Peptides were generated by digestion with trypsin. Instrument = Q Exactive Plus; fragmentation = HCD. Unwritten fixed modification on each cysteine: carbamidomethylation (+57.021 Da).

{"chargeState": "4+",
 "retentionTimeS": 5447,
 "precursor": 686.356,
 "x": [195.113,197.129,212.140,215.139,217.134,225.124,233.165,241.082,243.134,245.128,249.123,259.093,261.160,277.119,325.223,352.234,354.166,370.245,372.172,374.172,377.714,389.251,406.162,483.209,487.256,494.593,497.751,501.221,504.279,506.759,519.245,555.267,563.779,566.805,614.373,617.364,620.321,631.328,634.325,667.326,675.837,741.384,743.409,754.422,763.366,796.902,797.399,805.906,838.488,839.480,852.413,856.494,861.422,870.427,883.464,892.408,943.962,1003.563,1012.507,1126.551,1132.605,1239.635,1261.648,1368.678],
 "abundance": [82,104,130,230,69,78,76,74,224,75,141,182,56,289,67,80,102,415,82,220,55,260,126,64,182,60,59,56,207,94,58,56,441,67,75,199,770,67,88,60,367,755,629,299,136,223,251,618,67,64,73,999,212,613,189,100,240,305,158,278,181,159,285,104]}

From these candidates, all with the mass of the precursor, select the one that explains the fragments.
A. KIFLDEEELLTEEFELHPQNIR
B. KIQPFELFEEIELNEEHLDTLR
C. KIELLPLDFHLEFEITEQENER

B, which is KIQPFELFEEIELNEEHLDTLR.

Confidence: 0.99
Fragment ions:
ion	m/z
y3	389.251
y4	504.279
y5	617.364
y6	754.422
y6^2	377.714
y7	883.464
y8	1012.507
y8^2	506.759
y9	1126.551
y9^2	563.779
y10	1239.635
y10^2	620.321
y11	1368.678
y12^2	741.384
y12^3	494.593
y13^2	805.906
y14^2	870.427
y15^2	943.962
b3	370.245
b5	614.373
b6	743.409
b7	856.494
b8	1003.563
b9	1132.605
b9^2	566.805
b10	1261.648
b10^2	631.328
y4-NH3	487.256
y8-H2O^2	497.751
y9-NH3^2	555.267
y11-H2O^2	675.837
y13-H2O^2	796.902
y13-NH3^2	797.399
y14-H2O^2	861.422
b3-H2O	352.234
b7-H2O	838.488
int(TL-H2O)	197.129
int(TL)	215.139
int(PF-CO)	217.134
int(EL-H2O)	225.124
int(LF-CO)	233.165
int(EE-H2O)	241.082
int(EL)	243.134
int(PF)	245.128
int(FE-CO)	249.123
int(EE)	259.093
int(LF)	261.160
int(FE)	277.119
int(PFE)	374.172
int(FEE)	406.162
int(EEIE)	501.221
int(ELFE)	519.245
int(PFELF)	634.325
int(PFELFE)	763.366